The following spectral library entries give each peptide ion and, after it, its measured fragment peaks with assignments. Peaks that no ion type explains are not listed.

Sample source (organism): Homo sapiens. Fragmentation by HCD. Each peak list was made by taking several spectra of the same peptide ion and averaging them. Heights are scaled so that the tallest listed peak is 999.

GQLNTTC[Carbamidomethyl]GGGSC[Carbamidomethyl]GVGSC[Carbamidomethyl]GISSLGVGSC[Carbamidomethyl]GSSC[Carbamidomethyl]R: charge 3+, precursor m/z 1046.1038
133.0429 304 imm. C(cam)
143.1181 36 int(GI-CO)
169.0607 56 b2-NH3
171.1130 42 int(GI)
175.1190 128 y1
186.0874 218 b2
218.0595 57 int(C[Carbamidomethyl]G)
299.1716 67 b3
331.1432 56 int(C[Carbamidomethyl]GI)
335.1506 57 y2
422.1813 80 y3
514.2611 55 b5
566.2364 166 y5
597.3006 38 b6-H2O
615.3097 40 b6
726.2650 158 y6
813.2997 223 y7
870.3195 999 y8
969.3854 198 y9
1026.4091 824 y10
1139.4940 138 y11
1226.5258 162 y12
1313.5573 331 y13
ID confidence: firm, 99%

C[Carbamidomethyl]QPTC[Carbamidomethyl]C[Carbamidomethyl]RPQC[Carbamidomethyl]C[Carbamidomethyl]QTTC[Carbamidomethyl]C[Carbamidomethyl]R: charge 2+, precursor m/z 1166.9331
133.0423 45 a1
175.1180 95 y1
272.0688 36 b2-NH3
289.0951 150 b2
318.1219 60 y2-NH3
321.0671 44 int(C[Carbamidomethyl]C[Carbamidomethyl])
335.1493 36 y2
359.1350 33 int(PTC[Carbamidomethyl])
478.1524 97 y3-NH3
495.1786 47 y3
596.2269 68 y4
675.2689 43 int(PTC[Carbamidomethyl]C[Carbamidomethyl]R)
697.2743 97 y5
825.3336 31 y6
843.8202 50 y12²⁺
935.3630 67 a7
946.3306 36 b7-NH3
963.3544 198 b7
985.3614 84 y7
1014.3721 295 y15-NH3²⁺
1022.8876 91 y15²⁺
1078.4071 30 y16-NH3²⁺
1157.9252 345 precursor-H2O²⁺
1158.4187 999 precursor-NH3²⁺
1188.4648 37 b9
1320.5105 38 a10
1331.4709 36 b10-NH3
1348.4977 55 b10
1353.4784 89 y10-NH3
1370.5039 699 y10
1509.5753 59 y11-NH3
1608.5909 50 a12
1636.5859 33 b12
1669.6085 53 y12-NH3
ID confidence: firm, 99%

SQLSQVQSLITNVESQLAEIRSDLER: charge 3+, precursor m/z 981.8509
101.0711 62 imm. Q
173.1286 30 int(LS-CO)
175.1191 195 y1
198.0876 52 b2-H2O
199.0714 73 b2-NH3
201.1235 71 int(LS)
216.0981 999 b2
228.1344 42 int(QV)
311.1717 125 b3-H2O
312.1557 36 b3-NH3
315.1669 98 int(SQV)
329.1825 344 b3
398.2039 91 b4-H2O
416.2145 76 b4
417.2464 320 y3
428.2511 62 int(LSQV)
526.2626 58 b5-H2O
544.2743 37 b5
619.3070 42 y5
625.3317 53 b6-H2O
626.3207 29 b6-NH3
643.3421 67 b6
708.8769 84 y12²⁺
773.3970 29 y13²⁺
773.9001 36 y13²⁺ 13C
871.4572 30 y7-NH3
879.9540 62 y15²⁺
880.4544 90 y15²⁺ 13C
888.4919 66 y7
930.4781 235 y16²⁺
930.9790 328 y16²⁺ 13C
987.0186 241 y17²⁺
987.5206 363 y17²⁺ 13C
1043.5602 141 y18²⁺
1044.0634 211 y18²⁺ 13C
1071.5457 33 y9-NH3
1087.0779 333 y19²⁺
1087.5789 536 y19²⁺ 13C
1142.1017 63 y20-H2O²⁺
1142.5992 238 y20-NH3²⁺
1151.1068 367 y20²⁺
1151.6078 659 y20²⁺ 13C
1200.6406 276 y21²⁺
1201.1426 473 y21²⁺ 13C
1256.1599 46 y22-NH3²⁺
1256.6592 109 y22-NH3²⁺ 13C
1264.6689 87 y22²⁺
1265.1714 168 y22²⁺ 13C
1299.6805 54 b12
1308.1854 196 y23²⁺
1308.6874 417 y23²⁺ 13C
1364.7279 59 y24²⁺
1365.2296 155 y24²⁺ 13C
ID confidence: firm, 99%

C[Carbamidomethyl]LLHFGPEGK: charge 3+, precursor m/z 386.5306
120.0798 999 imm. F
127.0855 50 int(GP-CO)
129.1011 631 y1-H2O
130.0851 333 y1-NH3
133.0420 270 a1
147.1112 326 y1
155.0804 112 int(GP)
159.0750 107 int(EG-CO)
186.1221 162 y2-H2O
187.0705 151 int(EG)
199.1068 54 int(PE-CO)
204.1343 637 y2
223.1545 190 int(LH-CO)
227.1021 112 int(PE)
246.1271 679 a2
251.1497 369 int(LH)
257.1382 91 int(HF-CO)
274.1215 134 b2
284.1234 123 int(GPE)
285.1327 184 int(HF)
315.1655 251 y3-H2O
364.2359 70 int(LLH)
430.2315 319 y4
442.7314 56 y8²⁺
443.2267 56 y8²⁺ 13C
487.2501 470 y5
524.2636 83 b4
634.3186 524 y6
771.3752 70 y7
ID confidence: firm, 99%